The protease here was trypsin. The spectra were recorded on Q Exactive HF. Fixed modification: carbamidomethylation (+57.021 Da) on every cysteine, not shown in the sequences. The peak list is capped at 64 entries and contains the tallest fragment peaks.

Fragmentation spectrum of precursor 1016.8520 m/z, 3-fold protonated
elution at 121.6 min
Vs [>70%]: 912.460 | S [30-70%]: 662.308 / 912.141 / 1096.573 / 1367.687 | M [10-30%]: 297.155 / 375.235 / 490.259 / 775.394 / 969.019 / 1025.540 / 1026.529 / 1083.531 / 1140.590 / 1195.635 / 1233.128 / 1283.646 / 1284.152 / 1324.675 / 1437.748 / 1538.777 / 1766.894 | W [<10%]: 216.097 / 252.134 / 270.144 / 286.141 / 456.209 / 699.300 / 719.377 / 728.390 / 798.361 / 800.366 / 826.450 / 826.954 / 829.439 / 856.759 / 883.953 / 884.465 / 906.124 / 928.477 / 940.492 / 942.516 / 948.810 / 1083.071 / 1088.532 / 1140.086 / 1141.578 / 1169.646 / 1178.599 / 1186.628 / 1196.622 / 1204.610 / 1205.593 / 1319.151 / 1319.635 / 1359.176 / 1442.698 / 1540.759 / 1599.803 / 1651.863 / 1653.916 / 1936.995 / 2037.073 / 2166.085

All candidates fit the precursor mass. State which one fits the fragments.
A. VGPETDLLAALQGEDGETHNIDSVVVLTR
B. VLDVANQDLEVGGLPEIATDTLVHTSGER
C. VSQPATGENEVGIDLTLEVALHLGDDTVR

(C)
Per candidate, the matched b and y ions number 1 for A, 2 for B and 23 for C.

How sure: 99%
Peak identities:
* 375.24 = y3 +TVR
* 490.26 = y4 +D
* 662.31 = y6 +GD
* 775.39 = y7 +L
* 912.46 = y8 +H
* 1025.54 = y9 +L
* 1096.57 = y10 +A
* 1195.64 = y11 +V
* 1324.68 = y12 +E
* 1437.75 = y13 +L
* 719.38 = y13^2+
* 1651.86 = y15 +LT
* 826.45 = y15^2+
* 1766.89 = y16 +D
* 883.95 = y16^2+
* 940.49 = y17^2+ +I
* 1937.00 = y18 +G
* 969.02 = y18^2+
* 1083.07 = y20^2+ +EV
* 1140.09 = y21^2+ +N
* 1204.61 = y22^2+ +E
* 1233.13 = y23^2+ +G
* 1283.65 = y24^2+ +T
* 1319.15 = y25^2+ +A
* 1367.69 = y26^2+ +P
* 1178.60 = y11-NH3
* 1359.18 = y26-NH3^2+
* 297.16 = b3-H2O
* 216.10 = internal SQ
* 252.13 = internal PAT-H2O
* 270.14 = internal PAT
* 456.21 = internal PATGE
* 826.95 = y15^2+ isotope
* 1140.59 = y21^2+ isotope
* 1284.15 = y24^2+ isotope